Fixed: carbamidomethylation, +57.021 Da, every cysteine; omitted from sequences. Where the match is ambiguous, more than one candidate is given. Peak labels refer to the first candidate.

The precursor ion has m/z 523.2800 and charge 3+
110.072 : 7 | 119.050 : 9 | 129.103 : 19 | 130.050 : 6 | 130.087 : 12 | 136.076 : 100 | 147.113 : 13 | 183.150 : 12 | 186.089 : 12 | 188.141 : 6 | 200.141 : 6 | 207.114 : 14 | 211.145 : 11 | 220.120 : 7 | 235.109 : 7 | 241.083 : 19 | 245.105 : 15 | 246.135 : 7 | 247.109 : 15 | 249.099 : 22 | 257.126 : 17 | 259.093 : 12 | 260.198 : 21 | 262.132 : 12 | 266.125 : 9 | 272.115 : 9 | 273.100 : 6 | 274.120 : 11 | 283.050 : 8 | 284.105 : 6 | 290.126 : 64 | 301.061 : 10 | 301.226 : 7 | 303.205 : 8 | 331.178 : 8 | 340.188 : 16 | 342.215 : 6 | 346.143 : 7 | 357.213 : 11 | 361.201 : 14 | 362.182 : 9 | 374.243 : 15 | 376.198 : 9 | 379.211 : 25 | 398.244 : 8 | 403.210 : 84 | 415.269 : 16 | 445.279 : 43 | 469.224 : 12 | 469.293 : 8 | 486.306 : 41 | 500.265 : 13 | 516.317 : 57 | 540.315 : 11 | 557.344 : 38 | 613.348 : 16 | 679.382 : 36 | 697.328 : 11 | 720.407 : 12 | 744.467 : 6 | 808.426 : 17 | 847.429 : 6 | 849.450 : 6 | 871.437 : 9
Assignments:
136.076 immonium Y
403.210 b3-H2O+
290.126 b2-H2O+
516.317 y5+
445.279 y4+
679.382 y6+
260.198 y2+
241.083 int EE-H2O
129.103 y1-H2O+
808.426 y7+
257.126 int AAN
340.188 int PLE
613.348 b5-H2O+
374.243 y3+
207.114 int YA-CO
500.265 b4-H2O+
147.113 y1+
183.150 int IP-CO
186.089 int AN
130.087 y1-NH3+
259.093 int EE
357.213 y3-NH3+
211.145 int IP
871.437 b7-H2O+
235.109 int YA
110.072 immonium H
First choice: [Acetyl]-QHIPLEEYAANLK, probability 90%
Mods: acetylation on the N-terminus; Precursor error: +8.9 ppm; Cleavages seen: 7 of 12; From protein: Isoamyl acetate-hydrolyzing esterase 1 homolog (IAH1, Q2TAA2); Observed mass: 1566.818 Da; Residues the ladder does not order: Q1-E6

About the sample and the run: In terms of species, the sample is from Homo sapiens. Proteolytic enzyme: trypsin. Note that fragmentation was by HCD.